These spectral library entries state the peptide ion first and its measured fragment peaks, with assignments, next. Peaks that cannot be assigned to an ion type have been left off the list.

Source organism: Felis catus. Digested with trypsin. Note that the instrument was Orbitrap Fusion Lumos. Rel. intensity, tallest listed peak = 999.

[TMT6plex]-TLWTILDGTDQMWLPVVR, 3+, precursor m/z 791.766
159.091  176 (immonium W),
169.133  80 (internal PV-CO),
175.119  184 (y1),
197.128  78 (internal PV),
230.170  58 (intact tag),
244.092  120 (internal DQ),
256.092  57 (internal DGT-H2O),
257.160  62 (y2-NH3),
274.103  65 (internal DGT),
274.187  100 (y2),
331.217  69 (b1),
426.292  54 (b2-H2O),
444.301  277 (b2),
453.281  186 (y4-NH3),
470.308  999 (y4),
583.392  505 (y5),
630.380  291 (b3),
713.417  400 (b4-H2O),
731.428  949 (b4),
769.470  940 (y6),
816.516  87 (a5),
826.500  205 (b5-H2O),
844.511  765 (b5),
900.510  439 (y7),
957.595  434 (b6),
1011.543  190 (y8-NH3),
1028.576  290 (y8),
1072.621  314 (b7),
1129.644  96 (b8),
1143.595  185 (y9),
1244.641  53 (y10),
1301.666  120 (y11),
1345.710  67 (b10),
1416.688  151 (y12)
Certainty: 99%

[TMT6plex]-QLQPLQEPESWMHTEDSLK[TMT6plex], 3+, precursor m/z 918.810
110.071  418 (immonium H),
159.091  169 (immonium W),
227.102  136 (internal EP),
230.170  317 (intact tag),
269.106  138 (internal MH),
296.123  78 (internal PES-H2O),
314.134  106 (internal PES),
330.233  84 (a1),
339.203  120 (internal LQP),
358.228  344 (b1),
376.275  363 (y1),
471.312  280 (b2),
520.784  173 (y7-H2O++),
571.374  158 (a3),
576.391  386 (y3),
599.371  999 (b3),
691.417  155 (y4),
809.507  270 (b5),
820.461  385 (y5),
844.911  179 (y12++),
909.570  86 (a6),
921.508  634 (y6),
937.564  317 (b6),
1038.609  80 (a7),
1040.548  98 (y7-H2O),
1049.584  82 (b7-NH3),
1058.568  377 (y7),
1066.607  631 (b7),
1189.604  76 (y8),
1292.700  129 (b9),
1362.707  82 (b10-NH3),
1379.736  82 (b10)
Certainty: 99%

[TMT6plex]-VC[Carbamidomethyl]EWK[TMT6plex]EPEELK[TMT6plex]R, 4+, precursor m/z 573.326
175.118  255 (y1),
230.170  691 (intact tag),
301.243  118 (a1),
323.234  311 (y3++),
329.238  163 (b1),
387.755  510 (y4++),
500.803  999 (y6++),
515.349  131 (y2-NH3),
558.330  169 (y9+++),
581.328  367 (b5++),
618.311  164 (b3),
645.849  951 (b6++),
654.689  399 (y11+++),
706.061  388 (b11+++),
758.897  296 (b8++),
823.418  232 (b9++),
1000.594  136 (y6)
Certainty: 99%

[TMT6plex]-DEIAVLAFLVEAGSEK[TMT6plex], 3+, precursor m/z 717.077
120.081  411 (immonium F),
229.119  76 (internal VE),
230.170  241 (intact tag),
376.276  487 (y1),
505.319  206 (y2),
592.350  288 (y3),
649.372  863 (y4),
658.360  270 (b4),
720.408  525 (y5),
757.429  912 (b5),
831.438  125 (y6-H2O),
849.450  393 (y6),
852.500  242 (b6-H2O),
870.512  364 (b6),
941.549  999 (b7),
948.517  253 (y7),
1088.618  422 (b8)
Certainty: 99%